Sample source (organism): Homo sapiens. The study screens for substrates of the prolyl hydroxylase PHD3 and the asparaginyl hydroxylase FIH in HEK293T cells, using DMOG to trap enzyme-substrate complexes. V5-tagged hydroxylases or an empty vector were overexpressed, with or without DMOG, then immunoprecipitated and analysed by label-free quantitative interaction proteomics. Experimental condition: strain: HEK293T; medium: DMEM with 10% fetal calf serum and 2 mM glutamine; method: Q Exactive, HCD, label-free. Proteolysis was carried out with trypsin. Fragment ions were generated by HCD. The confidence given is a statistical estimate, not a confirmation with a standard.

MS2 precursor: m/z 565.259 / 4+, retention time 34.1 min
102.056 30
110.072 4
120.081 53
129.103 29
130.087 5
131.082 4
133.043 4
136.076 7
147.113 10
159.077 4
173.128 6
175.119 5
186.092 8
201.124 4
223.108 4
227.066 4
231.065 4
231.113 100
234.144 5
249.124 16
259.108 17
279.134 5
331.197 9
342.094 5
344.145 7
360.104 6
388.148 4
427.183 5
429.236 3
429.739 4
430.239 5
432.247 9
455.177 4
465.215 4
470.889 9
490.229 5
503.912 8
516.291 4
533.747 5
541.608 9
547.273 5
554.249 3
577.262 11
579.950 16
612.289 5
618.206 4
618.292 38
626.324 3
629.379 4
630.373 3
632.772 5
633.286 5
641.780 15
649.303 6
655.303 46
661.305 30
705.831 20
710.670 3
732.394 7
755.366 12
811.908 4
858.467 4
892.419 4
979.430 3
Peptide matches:
#1 EFEDDLVKESSSC(+57.02)GKDTPSK (0.99)
Mods: carbamidomethylation on C13; Matched intensity: 60%; Backbone bonds with an ion: 17 of 19; Order not fixed by the main ion series: E1-F2, G14-K15
Marked peaks:
ion	m/z
F immonium	120.081
y17+++	618.292
y18+++	661.305
a1	102.056
y1-H2O	129.103
y13++	705.831
b2-H2O	259.108
a2	249.124
y16+++	579.950
y12++	641.780
y14++	755.366
y11++	577.262
y1	147.113
y4	432.247
y13+++	470.889
y15+++	541.608
y3	331.197
y14+++	503.912
y7	732.394
DDL internal	344.145
EDD internal	360.104
y1-NH3	130.087
y2	234.144
EDD-H2O internal	342.094
y10++	533.747
y12-H2O++	632.772
y5	547.273
y9++	490.229
C(cam) immonium	133.043
y15++	811.908
b5-H2O	618.206
y8	892.419
b3-H2O	388.148